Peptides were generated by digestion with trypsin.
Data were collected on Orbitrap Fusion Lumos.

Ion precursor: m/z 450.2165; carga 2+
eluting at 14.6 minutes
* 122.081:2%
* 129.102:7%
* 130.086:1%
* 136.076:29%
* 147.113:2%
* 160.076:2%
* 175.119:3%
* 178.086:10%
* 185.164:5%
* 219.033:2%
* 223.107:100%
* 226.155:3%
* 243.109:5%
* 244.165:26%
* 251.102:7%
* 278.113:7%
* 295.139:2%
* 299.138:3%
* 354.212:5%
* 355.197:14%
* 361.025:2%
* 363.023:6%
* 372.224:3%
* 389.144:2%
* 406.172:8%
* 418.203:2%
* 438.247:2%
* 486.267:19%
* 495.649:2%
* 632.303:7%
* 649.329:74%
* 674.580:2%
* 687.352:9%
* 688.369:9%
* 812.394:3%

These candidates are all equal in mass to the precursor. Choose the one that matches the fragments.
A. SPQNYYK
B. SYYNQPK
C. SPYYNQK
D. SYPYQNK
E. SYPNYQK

B, which is SYYNQPK. Matches among the b and y ions: 2 for A, 7 for B, 2 for C, 4 for D and 4 for E.

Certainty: 0.99
Ion assignments: 147.113 -> y1 | 244.165 -> y2 | 372.224 -> y3 | 486.267 -> y4 | 649.329 -> y5 | 812.394 -> y6 | 251.102 -> b2 | 129.102 -> y1-H2O | 130.086 -> y1-NH3 | 226.155 -> y2-H2O | 354.212 -> y3-H2O | 355.197 -> y3-NH3 | 632.303 -> y5-NH3 | 223.107 -> a2 | 243.109 -> NQ internal | 278.113 -> YN internal | 406.172 -> YNQ internal | 136.076 -> imm Y